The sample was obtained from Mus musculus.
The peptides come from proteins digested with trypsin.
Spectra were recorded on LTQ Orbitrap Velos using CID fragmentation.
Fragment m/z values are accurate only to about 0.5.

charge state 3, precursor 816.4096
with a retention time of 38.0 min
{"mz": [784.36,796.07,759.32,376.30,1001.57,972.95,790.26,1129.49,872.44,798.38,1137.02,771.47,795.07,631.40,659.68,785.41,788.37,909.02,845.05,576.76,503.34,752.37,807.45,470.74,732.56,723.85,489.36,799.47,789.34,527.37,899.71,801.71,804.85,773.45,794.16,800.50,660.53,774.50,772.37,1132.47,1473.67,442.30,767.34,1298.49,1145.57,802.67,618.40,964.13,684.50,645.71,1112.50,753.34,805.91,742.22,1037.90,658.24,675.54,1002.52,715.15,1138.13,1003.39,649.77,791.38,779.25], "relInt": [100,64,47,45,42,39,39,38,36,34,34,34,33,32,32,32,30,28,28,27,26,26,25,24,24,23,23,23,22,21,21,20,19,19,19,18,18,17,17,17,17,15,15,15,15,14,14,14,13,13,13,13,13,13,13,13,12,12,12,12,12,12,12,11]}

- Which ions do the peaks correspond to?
  503.34 [y4], 631.40 [y5], 658.24 [y10²⁺], 659.68 [b9²⁺], 723.85 [b10²⁺], 759.32 [y6], 788.37 [b11²⁺], 845.05 [b12²⁺], 872.44 [y7], 909.02 [b13²⁺], 964.13 [b14-H2O²⁺], 972.95 [b14²⁺], 1001.57 [y8], 1002.52 [y8 isotope], 1129.49 [y9], 1132.47 [b8], 1137.02 [b17²⁺]

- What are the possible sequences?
  QSK[+229.1629]DDEAEWQELQQSIQR
Probability correct: 99%